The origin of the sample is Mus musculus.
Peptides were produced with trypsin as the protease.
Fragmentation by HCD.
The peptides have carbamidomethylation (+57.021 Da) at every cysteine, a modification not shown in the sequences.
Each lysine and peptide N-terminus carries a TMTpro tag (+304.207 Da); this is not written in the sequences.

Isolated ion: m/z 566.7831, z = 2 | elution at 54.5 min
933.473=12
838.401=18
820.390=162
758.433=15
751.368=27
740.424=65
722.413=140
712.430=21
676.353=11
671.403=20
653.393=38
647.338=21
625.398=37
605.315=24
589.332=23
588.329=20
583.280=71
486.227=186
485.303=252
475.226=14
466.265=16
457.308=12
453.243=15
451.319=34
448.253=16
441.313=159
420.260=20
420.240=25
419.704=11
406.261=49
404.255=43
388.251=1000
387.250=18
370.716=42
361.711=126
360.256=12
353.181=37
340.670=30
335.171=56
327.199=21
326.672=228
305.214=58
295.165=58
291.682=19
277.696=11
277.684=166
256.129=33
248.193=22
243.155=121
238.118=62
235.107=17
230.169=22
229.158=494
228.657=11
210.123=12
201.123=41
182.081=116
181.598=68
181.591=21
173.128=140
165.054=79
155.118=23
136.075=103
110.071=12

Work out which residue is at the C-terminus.
Tyrosine, symbol Y.

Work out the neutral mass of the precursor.
Subtract 1.00728 from the m/z and multiply the result by 2: 1131.552 Da.

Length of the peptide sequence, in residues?
The peptide has 7 residues.

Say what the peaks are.
136.075 immonium Y | 182.081 y1 | 238.118 internal-PAS-H2O | 256.129 internal-PAS | 295.165 y2 | 305.214 tag ion | 353.181 internal-PPAS | 466.265 internal-PPASL | 485.303 b2-H3PO4 | 486.227 b1 | 583.280 b2 | 647.338 y6 | 653.393 b4-H3PO4 | 740.424 b5-H3PO4 | 751.368 b4 | 820.390 b5-H2O | 838.401 b5 | 933.473 b6-H2O

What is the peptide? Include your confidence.
T[Phospho]PPASLY
Probability: 0.99

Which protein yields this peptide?
Synaptopodin (Synpo, Q8CC35), residues 769 to 775.

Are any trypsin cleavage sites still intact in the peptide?
None present.

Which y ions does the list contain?
y1, y2 and y6.

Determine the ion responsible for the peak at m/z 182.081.
That's y1 at m/z 182.081, in other words the last residue (Y), charge 1+.